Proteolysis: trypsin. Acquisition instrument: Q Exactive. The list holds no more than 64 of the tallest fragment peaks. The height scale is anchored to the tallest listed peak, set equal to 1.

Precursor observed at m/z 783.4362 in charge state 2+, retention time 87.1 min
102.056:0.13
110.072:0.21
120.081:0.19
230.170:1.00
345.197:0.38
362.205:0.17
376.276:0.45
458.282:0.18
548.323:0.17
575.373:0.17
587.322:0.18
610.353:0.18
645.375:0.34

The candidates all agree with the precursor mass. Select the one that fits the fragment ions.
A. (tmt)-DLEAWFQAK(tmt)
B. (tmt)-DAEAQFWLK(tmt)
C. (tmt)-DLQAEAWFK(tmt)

A. Matched fragment ions of the b and y series: 5 for A, 2 for B and 3 for C.

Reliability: 99%
Explained peaks: 102.056: E immonium; 120.081: F immonium; 230.170: cleaved tag; 345.197: b1; 376.276: y1; 458.282: b2; 575.373: y3; 587.322: b3